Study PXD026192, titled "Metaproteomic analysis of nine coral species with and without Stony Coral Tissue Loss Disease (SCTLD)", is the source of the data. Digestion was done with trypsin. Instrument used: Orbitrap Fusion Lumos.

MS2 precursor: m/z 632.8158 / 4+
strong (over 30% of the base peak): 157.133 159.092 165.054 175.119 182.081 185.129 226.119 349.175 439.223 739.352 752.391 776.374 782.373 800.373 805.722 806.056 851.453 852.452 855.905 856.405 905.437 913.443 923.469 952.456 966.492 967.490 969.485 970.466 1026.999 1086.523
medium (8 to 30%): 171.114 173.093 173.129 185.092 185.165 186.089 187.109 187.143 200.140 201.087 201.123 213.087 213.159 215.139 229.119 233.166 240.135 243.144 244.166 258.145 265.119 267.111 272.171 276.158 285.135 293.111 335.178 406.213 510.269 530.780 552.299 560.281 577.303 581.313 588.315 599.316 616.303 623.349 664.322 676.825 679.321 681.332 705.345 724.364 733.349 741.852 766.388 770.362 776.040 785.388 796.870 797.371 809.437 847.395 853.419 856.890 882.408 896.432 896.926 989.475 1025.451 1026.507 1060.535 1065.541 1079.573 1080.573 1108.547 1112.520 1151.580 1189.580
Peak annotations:
* 276.158 = y(2)
* 439.223 = y(3)
* 552.299 = y(4)
* 809.437 = y(6)
* 923.469 = y(7)
* 1060.535 = y(8)
* 530.780 = y(8)^2+
* 1189.580 = y(9)
* 676.825 = y(10)^2+
* 855.905 = y(13)^2+
* 905.437 = y(14)^2+
* 969.485 = y(15)^2+
* 1026.507 = y(16)^2+
* 805.722 = y(19)^3+
* 185.129 = b(2)
* 258.145 = y(2)-H2O
* 664.322 = y(5)-NH3
* 796.870 = y(12)-NH3^2+
* 847.395 = y(13)-NH3^2+
* 896.432 = y(14)-H2O^2+
* 896.926 = y(14)-NH3^2+
* 157.133 = a(2)
* 797.371 = y(12)-NH3^2+ M+1
* 806.056 = y(19)^3+ M+1
* 856.405 = y(13)^2+ M+1
Possible sequences:
  IAEYNKVTQEYEHNKELYEK 99%
Mods: none | Calculated monoisotopic mass: 2527.2231 Da | Matched intensity: 32% | Bonds covered: 14 of 19 | Measured neutral mass: 2527.234 Da | Stretches of unproven order: E3-Y4, T8-E10, K15-E16, E19-K20